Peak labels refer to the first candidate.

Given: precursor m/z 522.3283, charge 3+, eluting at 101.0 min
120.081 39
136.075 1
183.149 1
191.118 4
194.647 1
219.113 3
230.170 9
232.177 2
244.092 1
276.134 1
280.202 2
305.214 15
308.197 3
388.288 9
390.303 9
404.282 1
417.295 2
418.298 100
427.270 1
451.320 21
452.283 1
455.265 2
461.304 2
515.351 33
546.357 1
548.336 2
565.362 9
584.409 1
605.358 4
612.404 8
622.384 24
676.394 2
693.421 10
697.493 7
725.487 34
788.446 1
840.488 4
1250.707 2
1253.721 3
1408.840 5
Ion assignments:
m/z 451.320: y1
m/z 565.362: y2
m/z 622.384: y3
m/z 693.421: y4
m/z 840.488: y5
m/z 418.298: b1
m/z 515.351: b2
m/z 612.404: b3
m/z 725.487: b4
m/z 548.336: y2-NH3
m/z 605.358: y3-NH3
m/z 676.394: y4-NH3
m/z 390.303: a1
m/z 584.409: a3
m/z 697.493: a4
m/z 191.118: internal FA-CO
m/z 219.113: internal FA
m/z 276.134: internal FAG
m/z 308.197: internal PPI
m/z 455.265: internal PPIF
m/z 120.081: F immonium
m/z 305.214: whole tag
Top candidate: (+304.21)-LPPIFAGNK(+304.21), secure
Modifications: a TMTpro tag on the N-terminus and a TMTpro tag on K9
Calculated monoisotopic mass: 1563.9634 Da
Precursor mass error: -0.2 ppm
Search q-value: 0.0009
Species: Mus musculus
Stretches of unproven order: none

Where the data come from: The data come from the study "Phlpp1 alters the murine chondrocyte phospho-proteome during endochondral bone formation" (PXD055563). Species of origin: Mus musculus. Sample conditions: material: chondrocytes; extract: total protein (unenriched); fraction: 02. Cleaved with trypsin. What were the spectra measured on? Orbitrap Fusion Lumos.